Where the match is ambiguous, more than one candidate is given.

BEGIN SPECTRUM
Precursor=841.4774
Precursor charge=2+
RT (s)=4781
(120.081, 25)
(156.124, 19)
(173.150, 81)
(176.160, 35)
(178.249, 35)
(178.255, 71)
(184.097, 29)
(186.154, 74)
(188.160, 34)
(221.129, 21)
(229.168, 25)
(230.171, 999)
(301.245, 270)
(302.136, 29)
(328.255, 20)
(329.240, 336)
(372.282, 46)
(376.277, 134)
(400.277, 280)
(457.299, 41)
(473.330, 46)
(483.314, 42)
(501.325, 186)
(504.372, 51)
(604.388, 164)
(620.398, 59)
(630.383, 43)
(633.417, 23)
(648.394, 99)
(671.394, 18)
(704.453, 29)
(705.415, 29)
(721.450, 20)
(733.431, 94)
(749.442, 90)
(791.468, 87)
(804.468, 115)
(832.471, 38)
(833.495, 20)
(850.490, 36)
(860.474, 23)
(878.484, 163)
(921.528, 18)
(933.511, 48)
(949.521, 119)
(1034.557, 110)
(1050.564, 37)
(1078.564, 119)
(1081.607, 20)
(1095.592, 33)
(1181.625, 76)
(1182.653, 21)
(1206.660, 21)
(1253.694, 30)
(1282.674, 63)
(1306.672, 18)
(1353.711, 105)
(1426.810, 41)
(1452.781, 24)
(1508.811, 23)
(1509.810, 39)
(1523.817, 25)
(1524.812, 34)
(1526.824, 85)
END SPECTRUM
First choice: [+229.1629]-VATFTEAEK[+100.0160]K[+229.1629]
Match probability: 0.90
Elemental formula: C70[13C]8H126N14[15N]2O24
Monoisotopic mass: 1680.9340 Da
Matched intensity: 78%
Cleavages seen: 9 of 9
Precursor neutral mass: 1680.940 Da
Residues whose order the peaks leave open: none
Fragment matches: 120.081 is imm(F), 230.171 is cleaved tag, 301.245 is a1, 302.136 is int TEA, 329.240 is b1, 372.282 is a2, 376.277 is y1, 400.277 is b2, 473.330 is a3, 483.314 is b3-H2O, 501.325 is b3, 604.388 is y2, 620.398 is a4, 630.383 is b4-H2O, 648.394 is b4, 721.450 is a5, 733.431 is y3, 749.442 is b5, 804.468 is y4, 832.471 is p-H2O^2+, 850.490 is a6, 860.474 is b6-H2O, 878.484 is b6, 921.528 is a7, 933.511 is y5, 949.521 is b7, 1034.557 is y6, 1050.564 is a8, 1078.564 is b8, 1181.625 is y7, 1282.674 is y8, 1306.672 is b9, 1353.711 is y9

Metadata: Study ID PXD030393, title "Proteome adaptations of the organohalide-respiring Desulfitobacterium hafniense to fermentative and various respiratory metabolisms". Species sampled: Desulfitobacterium hafniense DCB-2. Sample conditions: strain: DCB-2; material: cells; extract: OFF-Gel peptide fraction; fraction: 02. The sample was digested using trypsin. How were the spectra acquired? On Orbitrap Fusion Lumos, using HCD.